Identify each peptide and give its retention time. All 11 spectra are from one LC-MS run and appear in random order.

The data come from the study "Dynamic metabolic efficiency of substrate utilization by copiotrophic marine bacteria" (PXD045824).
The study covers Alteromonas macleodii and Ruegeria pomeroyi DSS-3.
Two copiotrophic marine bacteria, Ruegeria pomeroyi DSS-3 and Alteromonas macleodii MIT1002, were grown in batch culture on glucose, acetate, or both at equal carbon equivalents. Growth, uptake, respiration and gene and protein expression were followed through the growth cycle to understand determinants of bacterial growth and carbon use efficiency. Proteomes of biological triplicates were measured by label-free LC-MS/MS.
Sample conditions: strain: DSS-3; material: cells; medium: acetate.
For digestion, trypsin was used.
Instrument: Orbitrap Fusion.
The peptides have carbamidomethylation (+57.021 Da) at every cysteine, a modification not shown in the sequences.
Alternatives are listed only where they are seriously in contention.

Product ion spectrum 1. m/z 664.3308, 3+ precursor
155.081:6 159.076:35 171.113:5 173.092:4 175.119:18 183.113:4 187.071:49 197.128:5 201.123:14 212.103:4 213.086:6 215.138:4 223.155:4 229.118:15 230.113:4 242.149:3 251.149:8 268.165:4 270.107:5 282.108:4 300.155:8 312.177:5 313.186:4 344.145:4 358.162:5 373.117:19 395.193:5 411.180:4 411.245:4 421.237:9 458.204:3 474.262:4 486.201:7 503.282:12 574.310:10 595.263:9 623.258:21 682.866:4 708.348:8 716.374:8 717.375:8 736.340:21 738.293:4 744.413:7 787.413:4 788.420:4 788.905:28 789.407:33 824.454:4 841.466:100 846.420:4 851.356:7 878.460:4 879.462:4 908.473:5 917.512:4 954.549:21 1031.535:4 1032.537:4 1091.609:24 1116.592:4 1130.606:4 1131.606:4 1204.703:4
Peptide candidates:
  GELDPDCIHLPGIYVHR, 99%
Fragment ions: 175.119 y1, 312.177 y2, 411.245 y3, 574.310 y4, 744.413 y6, 841.466 y7, 421.237 y7++, 954.549 y8, 1091.609 y9, 1204.703 y10, 682.866 y11++, 788.905 y13++, 846.420 y14++, 187.071 b2, 300.155 b3, 159.076 a2, 155.081 PG internal, 201.123 LD-CO internal, 213.086 DP internal, 223.155 IH-CO internal, 229.118 LD internal, 251.149 IH internal, 268.165 LPG internal, 358.162 ELD internal, 373.117 PDC internal, 411.180 CIH internal, 486.201 PDCI internal, 623.258 PDCIH internal, 736.340 PDCIHL internal, 789.407 y13++ 13C
Probable co-eluting peptide: AVAAAVLGDGNAVEFVPTTGK (3+, m/z 663.02): 171.113 b2, 242.149 b3, 313.186 b4, 503.282 y5, 878.460 y8
RT: 100.2 min

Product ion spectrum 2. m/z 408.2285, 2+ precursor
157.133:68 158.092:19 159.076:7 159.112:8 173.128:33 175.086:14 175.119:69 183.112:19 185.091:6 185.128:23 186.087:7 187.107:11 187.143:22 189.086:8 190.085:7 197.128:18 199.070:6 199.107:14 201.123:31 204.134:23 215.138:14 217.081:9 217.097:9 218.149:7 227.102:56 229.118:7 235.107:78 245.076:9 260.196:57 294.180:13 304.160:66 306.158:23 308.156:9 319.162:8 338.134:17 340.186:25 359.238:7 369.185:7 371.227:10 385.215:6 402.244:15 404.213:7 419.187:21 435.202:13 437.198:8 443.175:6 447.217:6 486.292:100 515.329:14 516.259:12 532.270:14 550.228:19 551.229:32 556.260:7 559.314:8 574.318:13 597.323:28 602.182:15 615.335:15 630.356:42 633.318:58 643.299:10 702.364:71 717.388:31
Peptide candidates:
  LSEPELK, 98%
Fragment ions: 260.196 y2, 486.292 y4, 615.335 y5, 702.364 y6, 201.123 b2, 556.260 b5, 371.227 y3-H2O, 597.323 y5-H2O, 183.112 b2-H2O, 173.128 a2, 340.186 PEL internal, 443.175 SEPE internal
Probable co-eluting peptide: VSDILNR (2+, m/z 408.73): 175.119 y1, 187.107 b2, 402.244 y3, 515.329 y4, 630.356 y5, 717.388 y6
RT: 53.8 min

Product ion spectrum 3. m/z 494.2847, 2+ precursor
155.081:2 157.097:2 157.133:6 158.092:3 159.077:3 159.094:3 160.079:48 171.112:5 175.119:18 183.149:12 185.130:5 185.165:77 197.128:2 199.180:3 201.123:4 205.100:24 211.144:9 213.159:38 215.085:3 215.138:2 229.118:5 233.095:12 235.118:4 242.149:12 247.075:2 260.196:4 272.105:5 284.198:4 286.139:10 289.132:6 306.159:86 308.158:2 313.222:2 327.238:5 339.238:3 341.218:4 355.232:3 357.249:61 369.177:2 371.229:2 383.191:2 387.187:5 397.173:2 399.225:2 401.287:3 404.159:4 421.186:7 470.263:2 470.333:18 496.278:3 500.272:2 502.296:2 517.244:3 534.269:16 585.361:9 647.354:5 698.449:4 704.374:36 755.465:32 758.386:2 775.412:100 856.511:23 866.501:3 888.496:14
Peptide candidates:
  VLAGIIDMR, 99%
Fragment ions: 175.119 y1, 306.159 y2, 421.186 y3, 534.269 y4, 647.354 y5, 704.374 y6, 775.412 y7, 888.496 y8, 213.159 b2, 284.198 b3, 341.218 b4, 158.092 y1-NH3, 289.132 y2-NH3, 404.159 y3-NH3, 517.244 y4-NH3, 758.386 y7-NH3, 185.165 a2, 313.222 a4, 157.133 LA-CO internal, 171.112 GI internal, 185.130 LA internal, 201.123 ID-CO internal, 229.118 ID internal, 242.149 LAG internal, 247.075 DM internal, 355.232 LAGI internal, 399.225 GIID internal
Probable co-eluting peptide: MTGLDLPIK (2+, m/z 494.28): 233.095 b2, 260.196 y2, 357.249 y3, 470.333 y4, 585.361 y5, 755.465 y7, 856.511 y8
RT: 92.7 min

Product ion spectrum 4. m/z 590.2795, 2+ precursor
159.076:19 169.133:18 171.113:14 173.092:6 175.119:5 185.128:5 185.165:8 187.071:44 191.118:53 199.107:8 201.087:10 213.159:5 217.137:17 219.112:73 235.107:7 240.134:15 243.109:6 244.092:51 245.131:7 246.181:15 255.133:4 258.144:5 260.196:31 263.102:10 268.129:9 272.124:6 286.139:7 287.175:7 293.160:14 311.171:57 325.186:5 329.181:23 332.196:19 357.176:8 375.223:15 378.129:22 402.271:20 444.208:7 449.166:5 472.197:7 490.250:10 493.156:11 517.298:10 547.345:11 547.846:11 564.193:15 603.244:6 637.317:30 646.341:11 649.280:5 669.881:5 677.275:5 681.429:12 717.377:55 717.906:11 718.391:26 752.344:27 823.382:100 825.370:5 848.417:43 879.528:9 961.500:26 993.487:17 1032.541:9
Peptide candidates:
  ADGIADFDDLK, 99%
Fragment ions: 260.196 y2, 375.223 y3, 490.250 y4, 637.317 y5, 752.344 y6, 823.382 y7, 993.487 y9, 187.071 b2, 244.092 b3, 357.176 b4, 159.076 a2, 329.181 a4, 286.139 DGI internal, 378.129 DFD internal, 449.166 ADFD internal, 493.156 DFDD internal
Probable co-eluting peptide: FALMAEDGVVK (2+, m/z 590.31): 219.112 b2, 246.181 y2, 332.196 b3, 402.271 y4, 517.298 y5, 646.341 y6, 717.377 y7, 848.417 y8, 961.500 y9, 1032.541 y10
RT: 88.7 min

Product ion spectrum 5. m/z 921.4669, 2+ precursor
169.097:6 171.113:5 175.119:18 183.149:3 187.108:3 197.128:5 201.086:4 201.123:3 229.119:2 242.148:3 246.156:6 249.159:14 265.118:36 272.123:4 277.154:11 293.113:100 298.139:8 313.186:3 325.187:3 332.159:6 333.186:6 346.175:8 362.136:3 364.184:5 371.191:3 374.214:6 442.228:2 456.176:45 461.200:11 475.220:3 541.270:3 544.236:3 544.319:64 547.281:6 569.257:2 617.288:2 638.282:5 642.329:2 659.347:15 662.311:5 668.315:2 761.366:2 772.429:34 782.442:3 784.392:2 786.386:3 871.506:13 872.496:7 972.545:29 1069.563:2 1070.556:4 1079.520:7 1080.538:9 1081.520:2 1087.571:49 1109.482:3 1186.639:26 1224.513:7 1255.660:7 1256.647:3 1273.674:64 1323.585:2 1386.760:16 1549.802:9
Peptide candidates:
  YEYLSVDTVLDGLQAR, 99%
Fragment ions: 175.119 y1, 246.156 y2, 374.214 y3, 544.319 y5, 659.347 y6, 772.429 y7, 871.506 y8, 972.545 y9, 1087.571 y10, 1186.639 y11, 1273.674 y12, 1386.760 y13, 293.113 b2, 456.176 b3, 569.257 b4, 1069.563 y10-H2O, 1070.556 y10-NH3, 1255.660 y12-H2O, 1256.647 y12-NH3, 638.282 b5-H2O, 265.118 a2, 169.097 SV-H2O internal, 171.113 GL internal, 187.108 SV internal, 201.123 LS internal, 229.119 LD internal, 242.148 LQ internal, 249.159 YL-CO internal, 277.154 YL internal, 313.186 LQA internal, 346.175 YLS-H2O internal, 364.184 YLS internal
RT: 126.6 min

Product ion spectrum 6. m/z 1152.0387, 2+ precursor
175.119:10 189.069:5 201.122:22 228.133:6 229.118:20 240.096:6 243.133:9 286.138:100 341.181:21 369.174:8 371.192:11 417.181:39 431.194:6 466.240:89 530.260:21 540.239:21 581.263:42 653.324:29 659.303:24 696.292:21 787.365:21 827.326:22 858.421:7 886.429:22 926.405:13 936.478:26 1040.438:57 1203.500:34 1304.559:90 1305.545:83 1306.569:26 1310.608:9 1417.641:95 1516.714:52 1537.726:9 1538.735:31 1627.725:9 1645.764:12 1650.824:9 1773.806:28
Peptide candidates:
  DLGMLEQVITYNVMDDGSFR, 99%
Fragment ions: 175.119 y1, 466.240 y4, 581.263 y5, 696.292 y6, 827.326 y7, 926.405 y8, 1040.438 y9, 1203.500 y10, 1304.559 y11, 1417.641 y12, 1516.714 y13, 1773.806 y15, 229.118 b2, 286.138 b3, 417.181 b4, 530.260 b5, 659.303 b6, 787.365 b7, 886.429 b8, 1627.725 y14-NH3, 201.122 a2, 189.069 GM internal, 228.133 QV internal, 243.133 LE internal, 371.192 LEQ internal, 431.194 GMLE internal
RT: 142.7 min

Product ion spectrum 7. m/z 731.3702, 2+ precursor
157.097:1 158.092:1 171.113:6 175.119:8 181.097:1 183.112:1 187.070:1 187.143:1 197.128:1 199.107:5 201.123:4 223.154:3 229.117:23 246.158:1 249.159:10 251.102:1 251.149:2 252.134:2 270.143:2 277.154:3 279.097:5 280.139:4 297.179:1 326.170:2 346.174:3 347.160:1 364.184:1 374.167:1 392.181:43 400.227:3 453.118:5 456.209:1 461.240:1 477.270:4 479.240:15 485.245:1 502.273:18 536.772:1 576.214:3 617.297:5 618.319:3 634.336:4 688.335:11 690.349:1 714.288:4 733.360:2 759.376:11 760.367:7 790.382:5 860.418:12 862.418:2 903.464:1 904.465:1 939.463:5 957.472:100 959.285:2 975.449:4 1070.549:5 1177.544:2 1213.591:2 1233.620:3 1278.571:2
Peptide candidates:
  LDYLPTAADQQAR, 99%
Fragment ions: 175.119 y1, 246.158 y2, 502.273 y4, 617.297 y5, 688.335 y6, 759.376 y7, 860.418 y8, 957.472 y9, 479.240 y9++, 1070.549 y10, 1233.620 y11, 229.117 b2, 392.181 b3, 158.092 y1-NH3, 485.245 y4-NH3, 939.463 y9-H2O, 374.167 b3-H2O, 201.123 a2, 364.184 a3, 171.113 PT-CO internal, 181.097 PT-H2O internal, 187.070 AD internal, 199.107 PT internal, 249.159 YL-CO internal, 251.102 DY-CO internal, 252.134 PTA-H2O internal, 270.143 PTA internal, 277.154 YL internal, 279.097 DY internal, 456.209 PTAAD internal
RT: 73.9 min

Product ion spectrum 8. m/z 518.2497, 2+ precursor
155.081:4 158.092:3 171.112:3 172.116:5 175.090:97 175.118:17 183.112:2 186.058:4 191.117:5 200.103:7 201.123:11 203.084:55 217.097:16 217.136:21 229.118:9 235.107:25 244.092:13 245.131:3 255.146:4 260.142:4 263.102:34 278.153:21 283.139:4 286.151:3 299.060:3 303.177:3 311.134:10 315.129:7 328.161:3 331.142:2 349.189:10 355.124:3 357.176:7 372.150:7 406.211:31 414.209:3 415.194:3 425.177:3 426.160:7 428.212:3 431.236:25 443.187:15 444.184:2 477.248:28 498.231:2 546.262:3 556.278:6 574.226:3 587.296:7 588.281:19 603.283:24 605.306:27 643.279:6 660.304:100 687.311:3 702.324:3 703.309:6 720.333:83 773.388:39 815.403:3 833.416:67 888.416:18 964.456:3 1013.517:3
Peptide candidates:
  AMIDQAGAMK, 99%
Fragment ions: 278.153 y2, 349.189 y3, 406.211 y4, 477.248 y5, 605.306 y6, 720.333 y7, 833.416 y8, 964.456 y9, 203.084 b2, 687.311 b7, 260.142 y2-H2O, 588.281 y6-NH3, 702.324 y7-H2O, 703.309 y7-NH3, 815.403 y8-H2O, 175.090 a2, 200.103 QA internal, 201.123 ID-CO internal, 217.136 MI-CO internal, 229.118 ID internal, 244.092 DQ internal, 245.131 MI internal, 315.129 DQA internal, 328.161 QAGA internal, 331.142 AGAM internal, 357.176 IDQ internal, 372.150 DQAG internal, 428.212 IDQA internal
RT: 55.1 min

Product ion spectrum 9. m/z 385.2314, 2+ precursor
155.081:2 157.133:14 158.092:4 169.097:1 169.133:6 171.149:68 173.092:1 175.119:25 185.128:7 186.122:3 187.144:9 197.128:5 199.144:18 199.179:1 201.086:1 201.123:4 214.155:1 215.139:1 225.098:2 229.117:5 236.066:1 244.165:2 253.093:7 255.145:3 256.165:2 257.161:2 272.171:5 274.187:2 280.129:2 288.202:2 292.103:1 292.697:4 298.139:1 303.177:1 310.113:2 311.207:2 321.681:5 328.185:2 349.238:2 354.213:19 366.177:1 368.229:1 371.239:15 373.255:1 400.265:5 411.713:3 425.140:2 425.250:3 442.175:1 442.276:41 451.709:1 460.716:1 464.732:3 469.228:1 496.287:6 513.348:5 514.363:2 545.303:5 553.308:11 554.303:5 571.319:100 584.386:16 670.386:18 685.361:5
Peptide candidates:
  VVEAPVR, 99%
Fragment ions: 175.119 y1, 274.187 y2, 371.239 y3, 442.276 y4, 571.319 y5, 670.386 y6, 199.144 b2, 328.185 b3, 158.092 y1-NH3, 257.161 y2-NH3, 354.213 y3-NH3, 425.250 y4-NH3, 553.308 y5-H2O, 171.149 a2, 169.097 AP internal, 169.133 PV-CO internal, 173.092 EA-CO internal, 197.128 PV internal, 201.086 EA internal, 201.123 VE-CO internal, 229.117 VE internal, 280.129 EAP-H2O internal, 298.139 EAP internal
RT: 40.0 min

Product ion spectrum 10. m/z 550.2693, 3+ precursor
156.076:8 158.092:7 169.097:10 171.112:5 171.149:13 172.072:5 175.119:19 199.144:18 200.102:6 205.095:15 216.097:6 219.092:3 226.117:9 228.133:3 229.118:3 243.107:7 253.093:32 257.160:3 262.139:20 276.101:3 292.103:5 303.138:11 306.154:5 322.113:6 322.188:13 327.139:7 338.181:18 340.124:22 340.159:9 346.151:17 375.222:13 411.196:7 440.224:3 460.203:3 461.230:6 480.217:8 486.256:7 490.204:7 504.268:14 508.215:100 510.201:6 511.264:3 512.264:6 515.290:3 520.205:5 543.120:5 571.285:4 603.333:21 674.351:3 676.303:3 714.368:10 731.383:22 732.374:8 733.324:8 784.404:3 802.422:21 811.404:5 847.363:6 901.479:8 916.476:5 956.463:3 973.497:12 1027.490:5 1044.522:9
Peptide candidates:
  HDSPAPAGNAQVEIDK, 99%
Fragment ions: 262.139 y2, 375.222 y3, 504.268 y4, 603.333 y5, 731.383 y6, 802.422 y7, 916.476 y8, 973.497 y9, 1044.522 y10, 571.285 y11++, 253.093 b2, 340.124 b3, 219.092 b4++, 508.215 b5, 303.138 b6++, 676.303 b7, 733.324 b8, 847.363 b9, 486.256 y4-H2O, 714.368 y6-NH3, 956.463 y9-NH3, 1027.490 y10-NH3, 322.113 b3-H2O, 490.204 b5-H2O, 480.217 a5, 169.097 PA internal, 172.072 GN internal, 200.102 AQ internal, 226.117 PAG internal, 228.133 QV internal, 229.118 VE internal, 243.107 AGN internal, 340.159 PAGN internal, 411.196 PAGNA internal
RT: 49.4 min

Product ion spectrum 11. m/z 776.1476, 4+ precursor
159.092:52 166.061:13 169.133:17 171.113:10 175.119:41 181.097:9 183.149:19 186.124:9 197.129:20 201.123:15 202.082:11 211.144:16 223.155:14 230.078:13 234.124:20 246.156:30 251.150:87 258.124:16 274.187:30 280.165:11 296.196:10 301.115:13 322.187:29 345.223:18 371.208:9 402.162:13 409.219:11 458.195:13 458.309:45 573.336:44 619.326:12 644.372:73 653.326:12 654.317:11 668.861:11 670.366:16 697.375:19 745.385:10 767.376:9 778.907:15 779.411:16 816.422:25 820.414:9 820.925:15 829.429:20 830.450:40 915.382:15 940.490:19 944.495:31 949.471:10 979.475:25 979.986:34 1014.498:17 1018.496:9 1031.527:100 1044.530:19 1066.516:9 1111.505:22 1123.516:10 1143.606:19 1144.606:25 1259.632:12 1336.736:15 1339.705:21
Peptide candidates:
  LHASSGTTGKPTVVGYTANDISNWADLVAR, 99%
Fragment ions: 175.119 y1, 246.156 y2, 345.223 y3, 458.309 y4, 573.336 y5, 644.372 y6, 830.450 y7, 944.495 y8, 1031.527 y9, 1144.606 y10, 1259.632 y11, 251.150 b2, 322.187 b3, 409.219 b4, 654.317 b7, 940.490 b10, 619.326 b13++, 668.861 b14++, 697.375 b15++, 778.907 b16++, 829.429 b17++, 979.475 b20++, 653.326 b20+++, 1014.498 y9-NH3, 223.155 a2, 171.113 VA internal, 186.124 GK internal, 201.123 TV internal, 202.082 SN internal, 230.078 ND internal, 258.124 WA internal, 301.115 AND internal, 402.162 TAND internal, 159.092 imm W, 779.411 b16++ 13C, 979.986 b20++ 13C
RT: 116.6 min